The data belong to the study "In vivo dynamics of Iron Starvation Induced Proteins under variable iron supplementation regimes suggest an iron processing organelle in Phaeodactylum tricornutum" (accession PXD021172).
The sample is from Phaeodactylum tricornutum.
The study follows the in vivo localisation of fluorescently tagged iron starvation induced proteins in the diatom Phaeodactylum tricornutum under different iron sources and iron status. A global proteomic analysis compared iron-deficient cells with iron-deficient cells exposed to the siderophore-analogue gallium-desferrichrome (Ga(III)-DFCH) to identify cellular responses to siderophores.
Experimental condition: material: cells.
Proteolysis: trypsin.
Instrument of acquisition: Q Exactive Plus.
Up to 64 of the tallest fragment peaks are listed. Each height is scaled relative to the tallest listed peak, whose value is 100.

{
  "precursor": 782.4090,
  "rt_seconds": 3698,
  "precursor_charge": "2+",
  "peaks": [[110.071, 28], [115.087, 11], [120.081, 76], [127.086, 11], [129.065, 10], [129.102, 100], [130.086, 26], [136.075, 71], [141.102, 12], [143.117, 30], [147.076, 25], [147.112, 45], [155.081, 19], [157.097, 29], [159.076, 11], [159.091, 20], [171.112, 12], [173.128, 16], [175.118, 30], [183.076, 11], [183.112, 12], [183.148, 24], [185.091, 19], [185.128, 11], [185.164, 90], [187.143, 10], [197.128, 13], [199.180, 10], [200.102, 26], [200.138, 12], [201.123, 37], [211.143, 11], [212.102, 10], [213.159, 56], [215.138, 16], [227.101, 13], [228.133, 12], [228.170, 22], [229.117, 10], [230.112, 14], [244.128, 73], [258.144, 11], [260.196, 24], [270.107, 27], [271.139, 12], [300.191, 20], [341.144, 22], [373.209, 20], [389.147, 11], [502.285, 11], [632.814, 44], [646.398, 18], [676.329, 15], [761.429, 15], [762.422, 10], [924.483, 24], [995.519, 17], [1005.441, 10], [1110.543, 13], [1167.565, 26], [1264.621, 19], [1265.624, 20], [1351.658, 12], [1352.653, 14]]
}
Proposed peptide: VISPGDAYDC[Carbamidomethyl]LLLK, high
Mass error: +1.3 ppm | Protein match: CRAL-TRIO domain-containing protein (PHATRDRAFT_44341, B7FTS0) | Observed mass: 1562.803 Da | Residues the ladder does not order: V1-I2, Y8-D9, C10-L12
Peak labels:
y1: 147.112
y2: 260.196
y5: 646.398
y7: 924.483
y8: 995.519
y9: 1110.543
y10: 1167.565
y11: 1264.621
y11^2: 632.814
y12: 1351.658
y12^2: 676.329
b2: 213.159
b3: 300.191
y1-18: 129.102
y1-17: 130.086
a2: 185.164
int PGD: 270.107
int PGDA: 341.144
int DC[Carbamidomethyl]L: 389.147
Y immonium: 136.075
y11 M+1: 1265.624
y12 M+1: 1352.653